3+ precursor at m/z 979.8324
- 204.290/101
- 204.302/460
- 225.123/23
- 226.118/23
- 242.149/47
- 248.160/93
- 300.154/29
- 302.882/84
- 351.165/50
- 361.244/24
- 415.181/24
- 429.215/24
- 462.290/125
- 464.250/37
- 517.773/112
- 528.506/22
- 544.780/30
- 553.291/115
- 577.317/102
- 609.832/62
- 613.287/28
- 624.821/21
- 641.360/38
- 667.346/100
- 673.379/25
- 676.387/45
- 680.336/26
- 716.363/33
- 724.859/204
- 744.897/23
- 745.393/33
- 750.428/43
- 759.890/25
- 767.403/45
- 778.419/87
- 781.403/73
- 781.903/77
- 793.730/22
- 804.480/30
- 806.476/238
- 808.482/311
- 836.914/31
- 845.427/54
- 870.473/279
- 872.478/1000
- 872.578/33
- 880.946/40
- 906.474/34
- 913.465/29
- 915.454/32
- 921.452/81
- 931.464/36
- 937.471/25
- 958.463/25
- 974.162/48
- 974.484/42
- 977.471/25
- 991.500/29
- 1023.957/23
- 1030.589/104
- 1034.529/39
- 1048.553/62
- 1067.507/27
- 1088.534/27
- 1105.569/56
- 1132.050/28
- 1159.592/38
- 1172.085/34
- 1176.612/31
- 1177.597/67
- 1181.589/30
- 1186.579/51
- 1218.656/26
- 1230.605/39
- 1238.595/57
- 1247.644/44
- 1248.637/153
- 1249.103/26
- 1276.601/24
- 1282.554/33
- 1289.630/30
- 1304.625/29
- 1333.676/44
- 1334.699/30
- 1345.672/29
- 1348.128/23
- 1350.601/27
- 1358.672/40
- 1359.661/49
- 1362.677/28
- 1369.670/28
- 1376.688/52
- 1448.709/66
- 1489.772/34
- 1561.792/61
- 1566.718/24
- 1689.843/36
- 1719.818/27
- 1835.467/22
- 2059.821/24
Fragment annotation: {"248.160": "y2 +TK", "361.244": "y3 +L", "462.290": "y4 +T", "577.317": "y5 +N[Deamidated]", "676.387": "y6 +V", "804.480": "y7 +K", "1048.553": "y9 +ED", "1177.597": "y10 +E", "1248.637": "y11 +A", "624.821": "y11²⁺", "1376.688": "y12 +Q", "1489.772": "y13 +L", "745.393": "y13²⁺", "1719.818": "y15 +DD", "1249.103": "y22²⁺", "1369.670": "y24²⁺ +LQ", "641.360": "b6", "778.419": "b7 +H", "906.474": "b8 +Q", "1034.529": "b9 +Q", "517.773": "b9²⁺", "1105.569": "b10 +A", "553.291": "b10²⁺", "1218.656": "b11 +L", "609.832": "b11²⁺", "1333.676": "b12 +D", "667.346": "b12²⁺", "1448.709": "b13 +D", "724.859": "b13²⁺", "1561.792": "b14 +L", "781.403": "b14²⁺", "1689.843": "b15 +Q", "845.427": "b15²⁺", "880.946": "b16²⁺ +A", "1067.507": "b19²⁺ +EED", "1238.595": "b22²⁺ +KVN[Deamidated]", "1345.672": "b24²⁺ +TL", "1159.592": "y10-H2O", "1230.605": "y11-H2O", "1358.672": "y12-H2O", "1359.661": "y12-NH3", "680.336": "y12-NH3²⁺", "1304.625": "y23-NH3²⁺", "1088.534": "b10-NH3", "544.780": "b10-NH3²⁺", "836.914": "b15-NH3²⁺", "1172.085": "b21-H2O²⁺", "750.428": "a7", "974.162": "precursor-NH3³⁺", "242.149": "internal-LQ", "300.154": "internal-ALD", "415.181": "internal-ALDD", "781.903": "b14²⁺ 13C"}
Proposed peptide: KALQEAHQQALDDLQAEEDKVN[Deamidated]TLTK
Probability correct: 0.99
Calculated mass: 2936.4727 Da
Share of listed intensity explained: 43%
Backbone bonds with an ion: 20 of 25
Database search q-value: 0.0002
Order not shown by the fragments: K1-A2, L3-Q4, E5-A6, E18-D19, T25-K26

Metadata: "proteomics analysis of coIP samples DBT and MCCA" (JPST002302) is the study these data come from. The specimen is from Mus musculus. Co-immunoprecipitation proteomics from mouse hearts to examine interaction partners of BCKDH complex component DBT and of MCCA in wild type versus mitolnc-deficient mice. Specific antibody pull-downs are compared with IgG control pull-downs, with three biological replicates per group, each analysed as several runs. Recorded for this sample: genotype: wild type; treatment: anti-MCCA antibody pull-down. Proteins were proteolysed with trypsin. Data were collected with HCD fragmentation on Q Exactive.